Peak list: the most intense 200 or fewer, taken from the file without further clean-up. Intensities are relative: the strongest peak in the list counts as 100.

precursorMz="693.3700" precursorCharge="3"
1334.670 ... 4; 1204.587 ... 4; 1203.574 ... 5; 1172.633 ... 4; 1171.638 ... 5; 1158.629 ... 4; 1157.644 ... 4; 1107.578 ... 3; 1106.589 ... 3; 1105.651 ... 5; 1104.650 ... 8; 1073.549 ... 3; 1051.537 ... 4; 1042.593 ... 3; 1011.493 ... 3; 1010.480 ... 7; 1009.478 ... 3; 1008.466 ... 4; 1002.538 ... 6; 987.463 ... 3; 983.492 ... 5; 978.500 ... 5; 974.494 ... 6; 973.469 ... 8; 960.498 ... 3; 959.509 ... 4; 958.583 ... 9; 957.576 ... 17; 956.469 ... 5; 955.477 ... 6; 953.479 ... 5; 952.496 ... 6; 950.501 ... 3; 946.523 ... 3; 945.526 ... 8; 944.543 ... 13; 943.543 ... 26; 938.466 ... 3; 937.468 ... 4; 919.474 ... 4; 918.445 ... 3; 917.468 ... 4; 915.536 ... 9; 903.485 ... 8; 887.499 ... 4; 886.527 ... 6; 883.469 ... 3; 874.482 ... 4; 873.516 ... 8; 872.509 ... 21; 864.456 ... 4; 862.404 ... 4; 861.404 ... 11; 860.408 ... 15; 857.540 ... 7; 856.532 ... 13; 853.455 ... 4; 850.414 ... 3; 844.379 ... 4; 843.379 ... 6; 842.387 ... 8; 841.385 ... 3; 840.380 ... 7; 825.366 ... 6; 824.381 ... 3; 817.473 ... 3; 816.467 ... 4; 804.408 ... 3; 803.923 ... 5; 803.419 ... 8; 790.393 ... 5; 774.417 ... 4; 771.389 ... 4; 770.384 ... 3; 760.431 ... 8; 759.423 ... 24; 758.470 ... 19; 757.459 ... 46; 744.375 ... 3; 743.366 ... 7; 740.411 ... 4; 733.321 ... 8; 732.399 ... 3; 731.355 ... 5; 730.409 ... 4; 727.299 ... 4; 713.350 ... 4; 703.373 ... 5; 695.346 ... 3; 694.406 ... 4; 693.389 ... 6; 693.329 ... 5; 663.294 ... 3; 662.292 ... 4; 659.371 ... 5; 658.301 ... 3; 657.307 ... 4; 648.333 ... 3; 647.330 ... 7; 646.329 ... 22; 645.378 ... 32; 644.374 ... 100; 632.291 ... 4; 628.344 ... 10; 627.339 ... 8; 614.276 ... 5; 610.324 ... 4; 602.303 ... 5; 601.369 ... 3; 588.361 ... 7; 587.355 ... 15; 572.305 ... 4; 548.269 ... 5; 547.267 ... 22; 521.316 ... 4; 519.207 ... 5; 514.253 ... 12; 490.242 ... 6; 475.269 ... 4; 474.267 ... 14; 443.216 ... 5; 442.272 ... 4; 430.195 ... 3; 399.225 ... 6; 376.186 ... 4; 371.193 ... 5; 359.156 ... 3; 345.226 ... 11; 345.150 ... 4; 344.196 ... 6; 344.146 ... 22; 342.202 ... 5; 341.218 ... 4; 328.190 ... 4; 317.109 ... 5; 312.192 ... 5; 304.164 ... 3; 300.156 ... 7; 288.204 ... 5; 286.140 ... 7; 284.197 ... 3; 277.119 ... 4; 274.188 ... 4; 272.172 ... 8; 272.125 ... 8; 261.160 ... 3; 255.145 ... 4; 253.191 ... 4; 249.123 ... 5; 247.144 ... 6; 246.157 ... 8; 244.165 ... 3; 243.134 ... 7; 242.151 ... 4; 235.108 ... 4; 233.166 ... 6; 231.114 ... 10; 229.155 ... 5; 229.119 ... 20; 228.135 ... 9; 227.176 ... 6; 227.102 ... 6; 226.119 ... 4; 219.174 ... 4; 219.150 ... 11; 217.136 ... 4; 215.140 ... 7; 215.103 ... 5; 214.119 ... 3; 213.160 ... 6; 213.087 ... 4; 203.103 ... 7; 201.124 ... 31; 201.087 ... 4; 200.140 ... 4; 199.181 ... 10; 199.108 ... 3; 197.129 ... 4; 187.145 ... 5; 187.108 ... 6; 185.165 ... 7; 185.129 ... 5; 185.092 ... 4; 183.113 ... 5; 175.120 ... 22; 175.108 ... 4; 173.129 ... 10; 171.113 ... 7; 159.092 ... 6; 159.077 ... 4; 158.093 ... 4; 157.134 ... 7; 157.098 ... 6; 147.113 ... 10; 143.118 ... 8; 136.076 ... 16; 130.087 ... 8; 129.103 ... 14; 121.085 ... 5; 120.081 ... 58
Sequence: TTSNDIVEIFTVLGIEAVR isolated at M+1 (strong)
Elemental formula: C92H153N23O31 | Calculated monoisotopic mass: 2076.1103 Da | Share of listed intensity explained: 37% | Cleavages seen: 15 of 18 | Protein: DNA-directed RNA polymerase II subunit RPB1 (POLR2A, P24928) | Position in protein: 1357-1375 | Organism: Homo sapiens
Assignments:
* 644.374 = y6
* 120.081 = Imm-F
* 757.459 = y7
* 645.378 = y6 isotope
* 175.120 = y1
* 758.470 = y7 isotope
* 957.576 = y9
* 860.408 = b8
* 587.355 = y5
* 474.267 = y4
* 856.532 = y8
* 345.226 = y3
* 861.404 = b8 isotope
* 628.344 = y6-NH3 isotope
* 958.583 = y9 isotope
* 842.387 = b8-H2O
* 1104.650 = y10
* 627.339 = y6-NH3
* 272.125 = b3-H2O
* 203.103 = b2
* 300.156 = internal-GIE
* 588.361 = y5 isotope
* 857.540 = y8 isotope
* 955.477 = b9-H2O
* 843.379 = b8-NH3
* 342.202 = internal-IVE
* 1203.574 = b11-H2O
* 1105.651 = y10 isotope
* 731.355 = b7
* 614.276 = b6-H2O
* 121.085 = Imm-F isotope
* 519.207 = b5
* 371.193 = internal-GIEA
* 317.109 = internal-SND
* 632.291 = b6
* 158.093 = y1-NH3
* 1204.587 = b11-H2O isotope
* 475.269 = y4 isotope
* 844.379 = b8-NH3 isotope
* 862.404 = b8 2nd isotope
* 274.188 = y2
* 328.190 = internal-DIV
* 185.092 = b2-H2O
* 175.108 = a2
* 713.350 = b7-H2O
* 430.195 = internal-SNDI
* 284.197 = internal-LGI

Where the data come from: Organism: Homo sapiens. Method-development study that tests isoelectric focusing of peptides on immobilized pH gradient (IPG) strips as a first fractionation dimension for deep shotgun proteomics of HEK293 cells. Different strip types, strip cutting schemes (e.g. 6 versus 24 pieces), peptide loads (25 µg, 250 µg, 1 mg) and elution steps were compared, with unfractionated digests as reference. Conditions of this sample: run type: fraction series; strain: HEK293; material: cells; dose: 250 µg peptide; fraction: 02. For digestion, trypsin was used. Peptide fragmentation: HCD.